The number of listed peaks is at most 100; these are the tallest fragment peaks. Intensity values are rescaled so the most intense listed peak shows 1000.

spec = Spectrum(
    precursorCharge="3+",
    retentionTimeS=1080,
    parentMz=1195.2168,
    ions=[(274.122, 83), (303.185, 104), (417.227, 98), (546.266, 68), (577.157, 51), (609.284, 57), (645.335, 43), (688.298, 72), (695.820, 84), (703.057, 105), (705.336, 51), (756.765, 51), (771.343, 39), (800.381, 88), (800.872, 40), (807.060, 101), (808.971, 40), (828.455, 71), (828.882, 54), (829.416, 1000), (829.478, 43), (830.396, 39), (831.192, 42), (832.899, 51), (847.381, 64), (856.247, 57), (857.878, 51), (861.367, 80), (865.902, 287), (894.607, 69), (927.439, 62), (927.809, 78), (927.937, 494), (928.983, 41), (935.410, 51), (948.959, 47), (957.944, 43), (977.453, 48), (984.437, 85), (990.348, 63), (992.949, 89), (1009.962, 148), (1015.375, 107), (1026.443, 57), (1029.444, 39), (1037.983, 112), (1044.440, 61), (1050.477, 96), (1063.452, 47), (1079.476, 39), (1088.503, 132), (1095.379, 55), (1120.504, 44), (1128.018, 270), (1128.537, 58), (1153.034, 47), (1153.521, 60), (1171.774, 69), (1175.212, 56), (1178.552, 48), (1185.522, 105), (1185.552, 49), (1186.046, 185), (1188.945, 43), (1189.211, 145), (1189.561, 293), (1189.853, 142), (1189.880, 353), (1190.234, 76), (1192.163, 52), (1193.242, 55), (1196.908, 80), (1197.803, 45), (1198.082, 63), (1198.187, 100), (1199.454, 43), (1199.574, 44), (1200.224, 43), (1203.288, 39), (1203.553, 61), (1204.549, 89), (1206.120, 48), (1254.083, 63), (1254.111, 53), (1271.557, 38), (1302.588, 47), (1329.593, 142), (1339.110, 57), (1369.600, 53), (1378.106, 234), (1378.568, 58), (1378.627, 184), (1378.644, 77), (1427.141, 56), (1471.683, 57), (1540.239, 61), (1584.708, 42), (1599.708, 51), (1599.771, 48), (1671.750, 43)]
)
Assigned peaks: {"y3": 417.23, "y4": 546.27, "y5": 645.34, "y7": 829.42, "y12": 1329.59, "y15": 1599.71, "y15²⁺": 800.38, "y18²⁺": 927.94, "y20²⁺": 1037.98, "y21²⁺": 1088.50, "y22²⁺": 1153.03, "y23²⁺": 1203.55, "y25²⁺": 1302.59, "b9": 1079.48, "b10": 1178.55, "b18²⁺": 992.95, "b21²⁺": 1128.02, "b22²⁺": 1185.52, "b24²⁺": 1271.56, "b26²⁺": 1378.11, "y20-NH3²⁺": 1029.44, "y28-H2O²⁺": 1471.68, "b2-H2O": 274.12, "b12-H2O²⁺": 695.82, "b18-NH3²⁺": 984.44, "b26-NH3²⁺": 1369.60, "parent-H2O³⁺": 1189.21}
Best match: QYC(cam)GDKDIVVTETGYPSAGNVN(deam)GDNVPSVENQR (fair, 80%)
Measured neutral mass: 3582.629 Da

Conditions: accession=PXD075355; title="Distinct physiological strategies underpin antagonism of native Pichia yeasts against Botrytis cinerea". The study covers Pichia kudriavzevii and Pichia kluyveri. Experimental condition: material: cells from culture; treatment: mono-culture. Digestion of the proteins employed trypsin. The spectra were recorded on timsTOF Pro.